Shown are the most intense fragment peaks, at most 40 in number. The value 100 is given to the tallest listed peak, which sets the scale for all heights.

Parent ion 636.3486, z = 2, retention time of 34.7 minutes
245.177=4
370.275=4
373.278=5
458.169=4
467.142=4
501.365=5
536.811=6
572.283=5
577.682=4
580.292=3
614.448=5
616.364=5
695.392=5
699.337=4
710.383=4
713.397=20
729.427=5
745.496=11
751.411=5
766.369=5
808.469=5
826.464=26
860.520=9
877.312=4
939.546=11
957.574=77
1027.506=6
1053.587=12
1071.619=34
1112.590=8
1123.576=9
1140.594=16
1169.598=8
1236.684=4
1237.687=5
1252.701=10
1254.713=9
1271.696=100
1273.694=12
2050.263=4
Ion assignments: y2 at 245.177, y3 at 373.278, y4 at 501.365, y5 at 614.448, y6 at 745.496, y7 at 860.520, y8 at 957.574, y9 at 1071.619, b9 at 1027.506, b10 at 1140.594, y8-H2O at 939.546, y9-H2O at 1053.587, b10-NH3 at 1123.576, a10 at 1112.590, p at 1271.696, int(LKK) at 370.275, int(NPDM) at 458.169, int(PDMLKK) at 713.397
ID: AENPDMLKKLL
Reliability: confident
Mods: none
Calculated mass: 1270.6955 Da
Mass error: -10.1 ppm
Intensity explained: 70%
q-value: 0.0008
Protein match: Armadillo repeat-containing X-linked protein 2 (ARMCX2, Q7L311)
Residues: 536-546
Order not fixed by the main ion series: A1-E2

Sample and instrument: Organism(s): Homo sapiens. The peptides under study were measured in the absence of a protease digestion step. Instrument of acquisition: Bruker Daltonics timsTOF series.